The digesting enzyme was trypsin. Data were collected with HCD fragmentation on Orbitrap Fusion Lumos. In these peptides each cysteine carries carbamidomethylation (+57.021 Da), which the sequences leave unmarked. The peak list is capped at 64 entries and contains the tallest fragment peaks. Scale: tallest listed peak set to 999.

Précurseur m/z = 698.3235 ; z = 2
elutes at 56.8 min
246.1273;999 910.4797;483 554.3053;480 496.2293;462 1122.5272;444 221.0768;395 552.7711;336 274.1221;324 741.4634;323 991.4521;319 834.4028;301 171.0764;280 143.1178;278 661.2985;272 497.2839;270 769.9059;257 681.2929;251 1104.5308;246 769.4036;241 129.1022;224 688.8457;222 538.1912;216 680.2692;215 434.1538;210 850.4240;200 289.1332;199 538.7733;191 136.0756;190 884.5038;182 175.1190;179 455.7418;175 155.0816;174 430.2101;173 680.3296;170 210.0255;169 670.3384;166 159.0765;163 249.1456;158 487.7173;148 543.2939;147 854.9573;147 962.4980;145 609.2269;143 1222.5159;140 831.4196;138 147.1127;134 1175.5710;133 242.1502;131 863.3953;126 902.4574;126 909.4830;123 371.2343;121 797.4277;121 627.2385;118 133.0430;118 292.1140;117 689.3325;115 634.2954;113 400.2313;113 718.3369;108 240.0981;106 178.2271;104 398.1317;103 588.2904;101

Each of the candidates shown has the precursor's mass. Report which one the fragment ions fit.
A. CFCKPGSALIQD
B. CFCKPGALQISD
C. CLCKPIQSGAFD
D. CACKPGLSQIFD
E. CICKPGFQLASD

E, CICKPGFQLASD.

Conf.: firm
Peak assignments: 221.0768 is y2 | 292.1140 is y3 | 680.3296 is y6 | 834.4028 is y8 | 962.4980 is y9 | 1122.5272 is y10 | 274.1221 is b2 | 434.1538 is b3 | 863.3953 is b7 | 991.4521 is b8 | 496.2293 is b8²⁺ | 1104.5308 is b9 | 552.7711 is b9²⁺ | 1175.5710 is b10 | 588.2904 is b10²⁺ | 487.7173 is b8-NH3²⁺ | 133.0430 is a1 | 246.1273 is a2 | 430.2101 is internal PGFQ | 543.2939 is internal PGFQL